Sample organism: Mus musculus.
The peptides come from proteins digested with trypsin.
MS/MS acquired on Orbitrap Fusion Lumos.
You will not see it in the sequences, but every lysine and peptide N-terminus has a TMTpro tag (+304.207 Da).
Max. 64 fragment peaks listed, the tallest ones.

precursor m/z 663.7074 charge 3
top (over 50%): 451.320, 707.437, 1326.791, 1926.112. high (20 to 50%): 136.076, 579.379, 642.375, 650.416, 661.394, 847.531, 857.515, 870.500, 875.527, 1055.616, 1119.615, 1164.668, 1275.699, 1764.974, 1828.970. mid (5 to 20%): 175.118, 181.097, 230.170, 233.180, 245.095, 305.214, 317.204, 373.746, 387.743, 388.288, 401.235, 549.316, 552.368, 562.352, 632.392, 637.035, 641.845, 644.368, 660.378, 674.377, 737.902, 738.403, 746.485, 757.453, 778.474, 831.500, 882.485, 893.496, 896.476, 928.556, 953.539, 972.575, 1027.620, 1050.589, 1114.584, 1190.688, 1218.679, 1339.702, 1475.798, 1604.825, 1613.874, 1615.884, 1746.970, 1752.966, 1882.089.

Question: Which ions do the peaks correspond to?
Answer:
y1	451.320
y2	579.379
y3	650.416
y4	707.437
y5	870.500
y7	1114.584
b3	661.394
b4^2	387.743
b5	875.527
b6	972.575
b7	1119.615
b8^2	641.845
b9	1339.702
y2-NH3	562.352
y6-CH4SO	953.539
y7-CH4SO	1050.589
b3-NH3	644.368
b4-NH3	757.453
b5-H2O	857.515
b7-CH4SO	1055.616
b8-CH4SO	1218.679
b9-CH4SO	1275.699
a5	847.531
precursor-CH4SO^3	642.375
immonium Y	136.076
intact tag	305.214

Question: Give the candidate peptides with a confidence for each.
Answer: RAEITPM(+15.99)YGAQK (prob. 99%)

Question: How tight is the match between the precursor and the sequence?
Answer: Against the calculated m/z of 663.7076, the error is -0.3 ppm.